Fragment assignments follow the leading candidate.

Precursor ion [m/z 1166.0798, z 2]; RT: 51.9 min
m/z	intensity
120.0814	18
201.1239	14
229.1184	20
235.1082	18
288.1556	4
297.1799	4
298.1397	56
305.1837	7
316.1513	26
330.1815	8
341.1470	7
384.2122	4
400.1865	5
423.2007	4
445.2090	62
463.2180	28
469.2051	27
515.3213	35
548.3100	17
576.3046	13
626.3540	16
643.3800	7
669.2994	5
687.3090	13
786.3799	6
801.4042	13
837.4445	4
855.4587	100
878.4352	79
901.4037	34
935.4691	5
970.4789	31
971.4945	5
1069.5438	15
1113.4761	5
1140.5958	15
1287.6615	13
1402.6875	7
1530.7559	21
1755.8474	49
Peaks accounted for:
* 305.1837 = y3
* 515.3213 = y5
* 643.3800 = y6
* 855.4587 = y8
* 970.4789 = y9
* 1069.5438 = y10
* 1140.5958 = y11
* 1287.6615 = y12
* 1402.6875 = y13
* 1530.7559 = y15
* 1755.8474 = y18
* 878.4352 = y18^2+
* 229.1184 = b2
* 316.1513 = b3
* 463.2180 = b4
* 576.3046 = b5
* 626.3540 = y6-NH3
* 837.4445 = y8-H2O
* 298.1397 = b3-H2O
* 445.2090 = b4-H2O
* 201.1239 = a2
* 288.1556 = a3
* 548.3100 = a5
* 235.1082 = int SF
* 341.1470 = int PDQ
* 469.2051 = int PGAGAD
* 120.0814 = F immonium
Best candidate: DLSFLPGAGADFAVDPDQPLSAK
Confidence: 0.99
Bond coverage: 14 of 22
Source protein: Oxidative stress-induced growth inhibitor 1 (OSGIN1, Q9UJX0)
Location: 401-423
Species: Homo sapiens
Neutral mass: 2330.145 Da

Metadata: This one is from Homo sapiens. The spectra were recorded with HCD fragmentation.